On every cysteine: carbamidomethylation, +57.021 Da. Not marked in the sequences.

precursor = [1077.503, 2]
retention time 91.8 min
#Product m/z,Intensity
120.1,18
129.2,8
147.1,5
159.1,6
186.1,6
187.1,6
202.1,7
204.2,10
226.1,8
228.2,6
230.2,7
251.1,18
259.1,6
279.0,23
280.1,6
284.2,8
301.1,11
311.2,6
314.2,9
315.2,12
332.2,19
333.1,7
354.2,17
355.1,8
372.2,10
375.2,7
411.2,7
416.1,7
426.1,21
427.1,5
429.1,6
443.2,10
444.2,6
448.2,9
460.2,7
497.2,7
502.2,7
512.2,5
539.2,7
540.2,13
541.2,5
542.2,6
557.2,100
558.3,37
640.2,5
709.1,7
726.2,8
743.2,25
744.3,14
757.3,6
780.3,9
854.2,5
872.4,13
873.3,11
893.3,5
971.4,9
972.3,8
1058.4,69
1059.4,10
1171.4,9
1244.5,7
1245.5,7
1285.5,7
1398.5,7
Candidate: DYFANDAICLVEWPQQGK, 99%
PTMs: only the fixed ones
Calculated mass: 2152.9888 Da
Matched intensity: 58%
Cleavages seen: 13 of 17
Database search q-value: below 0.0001
Measured neutral mass: 2152.991 Da
Order not shown by the fragments: D1-Y2, N5-D6, A7-I8, C9-L10
Assigned peaks: 147.1: y1 +K, 204.2: y2 +G, 332.2: y3 +Q, 460.2: y4 +Q, 557.2: y5 +P, 743.2: y6 +W, 872.4: y7 +E, 971.4: y8 +V, 1244.5: y10 +CL, 279.0: b2 +DY, 426.1: b3 +F, 497.2: b4 +A, 726.2: b6 +ND, 186.1: y2-H2O, 187.1: y2-NH3, 314.2: y3-H2O, 315.2: y3-NH3, 443.2: y4-NH3, 539.2: y5-H2O, 540.2: y5-NH3, 709.1: b6-NH3, 780.3: b7-NH3, 893.3: b8-NH3, 251.1: a2, 120.1: F immonium, 159.1: W immonium, 427.1: b3 isotope, 541.2: y5-NH3 isotope, 558.3: y5 isotope, 744.3: y6 isotope

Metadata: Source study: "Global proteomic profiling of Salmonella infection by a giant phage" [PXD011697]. The sample under study is from Salmonella phage SPN3US. The sample: material: cells; medium: M9CA medium with glucose. The protein sample was treated with trypsin for digestion. Instrument = Orbitrap Fusion Lumos. Fragment tolerance: 0.5 m/z.